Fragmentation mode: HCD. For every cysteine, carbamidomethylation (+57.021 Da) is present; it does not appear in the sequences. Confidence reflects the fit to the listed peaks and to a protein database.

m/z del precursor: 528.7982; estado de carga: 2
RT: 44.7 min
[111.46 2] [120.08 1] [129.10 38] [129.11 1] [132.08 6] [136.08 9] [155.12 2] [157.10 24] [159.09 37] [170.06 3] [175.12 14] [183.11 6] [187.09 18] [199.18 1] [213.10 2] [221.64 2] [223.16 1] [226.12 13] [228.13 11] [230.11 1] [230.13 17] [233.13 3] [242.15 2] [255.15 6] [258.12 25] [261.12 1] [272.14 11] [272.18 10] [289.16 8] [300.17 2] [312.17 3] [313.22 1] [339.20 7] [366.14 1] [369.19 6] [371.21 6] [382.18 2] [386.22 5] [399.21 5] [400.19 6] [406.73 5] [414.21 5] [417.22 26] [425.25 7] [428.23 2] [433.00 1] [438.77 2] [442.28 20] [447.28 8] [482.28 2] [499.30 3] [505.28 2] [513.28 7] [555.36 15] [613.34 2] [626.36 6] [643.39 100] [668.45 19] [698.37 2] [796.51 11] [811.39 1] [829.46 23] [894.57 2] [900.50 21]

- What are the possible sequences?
  GVAWLLQNR
Confidence in the match: 0.98

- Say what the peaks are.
  129.10 (a2), 129.11 (R immonium), 157.10 (b2), 159.09 (W immonium), 175.12 (y1), 228.13 (b3), 230.13 (int(AW-28)), 242.15 (int(LQ)), 258.12 (int(AW)), 272.14 (y2-17), 272.18 (int(WL-28)), 289.16 (y2), 300.17 (int(WL)), 371.21 (int(AWL)), 386.22 (a4), 400.19 (y3-17), 406.73 (y6-17^2), 414.21 (b4), 417.22 (y3), 513.28 (y4-17), 626.36 (y5-17), 643.39 (y5), 829.46 (y6), 900.50 (y7)

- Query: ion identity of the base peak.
  The ion observed at m/z 643.39 is y5. It represents the last 5 residues (LLQNR), charge 1+.